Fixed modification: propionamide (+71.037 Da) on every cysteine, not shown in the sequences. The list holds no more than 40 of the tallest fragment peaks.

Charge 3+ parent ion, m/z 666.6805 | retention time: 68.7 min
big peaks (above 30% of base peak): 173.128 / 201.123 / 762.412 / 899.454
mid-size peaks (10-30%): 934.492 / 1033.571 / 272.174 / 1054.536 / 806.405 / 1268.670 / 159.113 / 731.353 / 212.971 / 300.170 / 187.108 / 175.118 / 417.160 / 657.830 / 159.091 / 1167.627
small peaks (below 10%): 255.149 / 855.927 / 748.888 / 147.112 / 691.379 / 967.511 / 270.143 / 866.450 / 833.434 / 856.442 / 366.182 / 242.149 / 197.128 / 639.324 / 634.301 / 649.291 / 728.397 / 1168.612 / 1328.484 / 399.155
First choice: SLSVN[Deamidated]DITLSTLKEEGYK (prob. 0.99)
Elemental formula: C87H144N20O33; Precursor mass error: -0.4 ppm; Bonds covered: 11 of 17; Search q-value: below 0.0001; From protein: Dihydropyrimidine dehydrogenase [NADP(+)] (DPYD, Q28007); Location: 260-277; Observed mass: 1997.020 Da; Residues whose order the peaks leave open: S1-L2, L12-Y17
Peak identities:
y1: 147.112
y7: 866.450
y8: 967.511
y9: 1054.536
y10: 1167.627
y11: 1268.670
y12²⁺: 691.379
y13²⁺: 748.888
y14²⁺: 806.405
y15²⁺: 855.927
y16²⁺: 899.454
b2: 201.123
b3-H2O: 270.143
a2: 173.128
internal-SV-CO: 159.113
internal-SV: 187.108
internal-SVN[Deamidated]D: 417.160

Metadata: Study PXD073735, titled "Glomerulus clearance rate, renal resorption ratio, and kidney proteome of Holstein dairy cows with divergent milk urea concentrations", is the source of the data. This sample is of Bos taurus origin. Conditions of this sample: strain: German Holstein; material: kidney cortex and medulla; medium: total mixed ration, 15% crude protein. Digestion enzyme: trypsin. Tandem mass spectra were obtained on Q Exactive HF.